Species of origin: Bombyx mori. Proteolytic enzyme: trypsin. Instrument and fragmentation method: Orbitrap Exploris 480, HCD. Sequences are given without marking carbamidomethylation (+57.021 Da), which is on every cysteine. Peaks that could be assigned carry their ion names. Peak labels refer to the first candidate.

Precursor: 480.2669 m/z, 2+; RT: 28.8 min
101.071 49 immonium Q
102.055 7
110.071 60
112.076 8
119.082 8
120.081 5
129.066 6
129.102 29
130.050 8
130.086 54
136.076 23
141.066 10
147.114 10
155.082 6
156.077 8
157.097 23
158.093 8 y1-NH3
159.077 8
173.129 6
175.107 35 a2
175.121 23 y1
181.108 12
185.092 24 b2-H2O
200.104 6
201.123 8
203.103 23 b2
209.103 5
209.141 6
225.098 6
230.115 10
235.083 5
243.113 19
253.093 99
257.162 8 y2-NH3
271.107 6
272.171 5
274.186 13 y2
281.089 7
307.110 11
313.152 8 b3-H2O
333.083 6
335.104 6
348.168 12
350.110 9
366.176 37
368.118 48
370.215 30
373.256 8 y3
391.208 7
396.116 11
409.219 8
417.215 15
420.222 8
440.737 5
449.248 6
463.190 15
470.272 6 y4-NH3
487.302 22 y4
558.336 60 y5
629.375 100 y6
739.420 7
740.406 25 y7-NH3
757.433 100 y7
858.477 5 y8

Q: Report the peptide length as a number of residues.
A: 9 residues.

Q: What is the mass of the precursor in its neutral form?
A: Take the m/z, subtract 1.00728, multiply what remains by 2, and you get 958.519 Da.

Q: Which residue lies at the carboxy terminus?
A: R = arginine.

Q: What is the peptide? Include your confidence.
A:
  TTQAANVVR - 99%

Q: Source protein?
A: Uncharacterized protein (A0A8R2G8Y8), residues 255 to 263; the same sequence is also encoded elsewhere (other genes: 2).

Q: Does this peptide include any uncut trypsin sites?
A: Zero missed sites.

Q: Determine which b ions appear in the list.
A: b2.

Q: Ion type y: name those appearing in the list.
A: y1, y2, y3, y4, y5, y6, y7 and y8.